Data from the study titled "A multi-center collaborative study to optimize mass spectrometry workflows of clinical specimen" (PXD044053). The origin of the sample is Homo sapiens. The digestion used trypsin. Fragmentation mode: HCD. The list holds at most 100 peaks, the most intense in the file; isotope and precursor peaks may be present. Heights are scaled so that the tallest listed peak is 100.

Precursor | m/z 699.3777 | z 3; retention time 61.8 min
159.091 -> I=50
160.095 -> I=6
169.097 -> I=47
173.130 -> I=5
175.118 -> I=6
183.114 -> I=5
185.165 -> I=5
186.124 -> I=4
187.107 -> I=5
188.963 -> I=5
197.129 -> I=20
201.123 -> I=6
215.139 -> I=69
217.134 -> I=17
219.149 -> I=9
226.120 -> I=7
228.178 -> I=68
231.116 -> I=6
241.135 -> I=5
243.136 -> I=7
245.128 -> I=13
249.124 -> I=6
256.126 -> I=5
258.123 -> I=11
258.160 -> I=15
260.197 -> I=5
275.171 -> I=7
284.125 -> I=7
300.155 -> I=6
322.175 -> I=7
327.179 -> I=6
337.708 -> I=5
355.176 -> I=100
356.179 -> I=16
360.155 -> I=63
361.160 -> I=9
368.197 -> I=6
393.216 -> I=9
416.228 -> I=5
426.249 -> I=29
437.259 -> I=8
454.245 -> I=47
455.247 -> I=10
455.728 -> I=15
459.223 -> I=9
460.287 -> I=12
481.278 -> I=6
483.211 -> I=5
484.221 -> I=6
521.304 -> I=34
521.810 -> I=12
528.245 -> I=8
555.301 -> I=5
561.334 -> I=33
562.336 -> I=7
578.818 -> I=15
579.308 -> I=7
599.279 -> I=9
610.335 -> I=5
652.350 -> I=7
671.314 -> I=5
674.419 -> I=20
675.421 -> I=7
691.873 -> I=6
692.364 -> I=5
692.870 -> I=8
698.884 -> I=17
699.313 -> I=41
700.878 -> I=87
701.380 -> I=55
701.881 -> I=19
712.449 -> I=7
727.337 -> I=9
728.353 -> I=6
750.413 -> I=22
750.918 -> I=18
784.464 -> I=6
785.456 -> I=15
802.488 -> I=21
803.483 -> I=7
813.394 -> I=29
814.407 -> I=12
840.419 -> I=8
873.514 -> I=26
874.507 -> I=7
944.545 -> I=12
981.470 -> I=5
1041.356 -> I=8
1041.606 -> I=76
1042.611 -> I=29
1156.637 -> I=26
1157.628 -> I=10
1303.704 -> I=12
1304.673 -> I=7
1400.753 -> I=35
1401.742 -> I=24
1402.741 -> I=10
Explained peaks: y2 275.171 | y3 460.287 | y4 561.334 | y5 674.419 | y5++ 337.708 | y6 802.488 | y7 873.514 | y7++ 437.259 | y8 944.545 | y9 1041.606 | y9++ 521.304 | y10 1156.637 | y10++ 578.818 | y11 1303.704 | y11++ 652.350 | y12 1400.753 | y13++ 750.413 | b2 243.136 | y6-H2O 784.464 | y6-NH3 785.456 | y12-H2O++ 691.873 | y12-NH3++ 692.364 | b3-H2O 322.175 | b4-H2O 393.216 | a2 215.139 | internal-PA 169.097 | internal-VP 197.129 | internal-PF-CO 217.134 | internal-PF 245.128 | internal-AW 258.123 | internal-DPA 284.125 | internal-PAW 355.176 | internal-PFD 360.155 | internal-PAWV 454.245 | internal-VPFD 459.223 | internal-PAAQI 481.278 | internal-PFDPA 528.245 | internal-PFDPAA 599.279 | imm(W) 159.091 | imm(W) isotope 160.095 | internal-PAW isotope 356.179 | internal-PFD isotope 361.160 | internal-PAWV isotope 455.247 | y9++ isotope 521.810 | y4 isotope 562.336 | y5 isotope 675.421 | y12-NH3++ isotope 692.870 | y13++ isotope 750.918 | y9 isotope 1042.611
Top hit: EIPAWVPFDPAAQITK[Carbamidomethyl]QK 0.75; EIPAWVPFDPAAQITKQK[Carbamidomethyl] 0.10
The site of the modification is ambiguous.
Protein: Zinc-alpha-2-glycoprotein (AZGP1, P25311); Position in protein: 150-167; Protein's organism: Homo sapiens; Observed mass: 2095.111 Da